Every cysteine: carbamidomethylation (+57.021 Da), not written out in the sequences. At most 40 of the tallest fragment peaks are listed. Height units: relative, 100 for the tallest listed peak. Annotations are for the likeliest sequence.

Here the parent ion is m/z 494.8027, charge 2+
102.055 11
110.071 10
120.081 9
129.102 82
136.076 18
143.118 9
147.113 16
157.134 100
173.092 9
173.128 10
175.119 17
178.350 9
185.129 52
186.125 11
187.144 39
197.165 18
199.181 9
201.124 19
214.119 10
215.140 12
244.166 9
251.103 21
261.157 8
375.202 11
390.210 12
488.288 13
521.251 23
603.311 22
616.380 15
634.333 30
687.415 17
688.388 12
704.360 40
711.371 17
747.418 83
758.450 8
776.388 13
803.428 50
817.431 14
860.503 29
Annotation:
y1+ +R	175.119
y4+ +GGT	390.210
y5+ +M	521.251
y6+ +I	634.333
y7+ +L	747.418
y8+ +I	860.503
Interpretation: KILIMGGTR (confidence 99%)
Formula: C43H81N13O11S | Matched intensity: 21% | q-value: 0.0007 | Residues whose order the peaks leave open: G6-T8
Probably mixed in: AIVTDLNNK [z=2] - y1+ 147.113, b2+ 185.129, y2+ 261.157, y3+ 375.202, y5+ 603.311, y6+ 704.360, y7+ 803.428

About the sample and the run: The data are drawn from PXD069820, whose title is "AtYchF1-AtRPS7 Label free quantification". The sample was sourced from Arabidopsis thaliana. Label-free proteomics of Arabidopsis seedlings overexpressing AtYchF1 or AtRPS7 in their respective knockdown mutant backgrounds. Lines expressing interaction-deficient mutant forms are included to assess the functional significance of the YchF1–RPS7 interaction, with Columbia wild type as a control. Sample details: material: whole seedlings; time: 11 days old. Digestion enzyme: trypsin. Which instrument and fragmentation? Orbitrap Fusion Lumos and HCD.